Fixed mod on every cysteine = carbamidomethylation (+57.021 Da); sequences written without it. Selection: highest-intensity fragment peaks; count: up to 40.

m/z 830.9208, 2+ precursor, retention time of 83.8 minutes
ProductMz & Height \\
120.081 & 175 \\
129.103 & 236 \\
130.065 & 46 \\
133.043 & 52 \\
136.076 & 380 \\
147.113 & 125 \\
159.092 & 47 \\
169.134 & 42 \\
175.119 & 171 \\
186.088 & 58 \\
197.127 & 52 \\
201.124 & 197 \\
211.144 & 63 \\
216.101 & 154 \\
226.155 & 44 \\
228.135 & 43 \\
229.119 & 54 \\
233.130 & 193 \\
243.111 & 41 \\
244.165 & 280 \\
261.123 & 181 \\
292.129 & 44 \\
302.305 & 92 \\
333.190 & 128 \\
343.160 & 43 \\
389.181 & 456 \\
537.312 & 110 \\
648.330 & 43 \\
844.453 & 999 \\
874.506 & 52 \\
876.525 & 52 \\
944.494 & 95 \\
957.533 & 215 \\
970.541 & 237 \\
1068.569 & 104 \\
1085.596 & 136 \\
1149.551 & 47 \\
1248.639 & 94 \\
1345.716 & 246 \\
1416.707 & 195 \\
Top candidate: WEPYQLPVLSDASR
Match confidence: 0.99
Other possibilities: nothing close
Elemental formula: C76H113N19O23 | Cleavages seen: 8 of 13 | From protein: Lactosylceramide 4-alpha-galactosyltransferase (A4galt, Q67BJ4) | Taxon: Mus musculus | Order taken from the database: W1-E2, P7-V8, L9-D11, A12-S13
Peak identities:
175.12,y1
333.19,y3
648.33,y6
844.45,y8
957.53,y9
1085.60,y10
1248.64,y11
1345.72,y12
1068.57,y10-NH3
169.13,internal-PV-CO
197.13,internal-PV
201.12,internal-LS
211.14,internal-LP
233.13,internal-PY-CO
261.12,internal-PY
292.13,internal-YQ
389.18,internal-PYQ
136.08,immonium Y
159.09,immonium W

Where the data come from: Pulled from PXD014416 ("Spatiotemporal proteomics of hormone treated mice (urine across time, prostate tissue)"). The sample was sourced from Mus musculus. The sample: material: prostate; treatment: untreated; time: 8 weeks. The digesting enzyme was trypsin. Peptides were fragmented with HCD and the spectra were recorded on Q Exactive.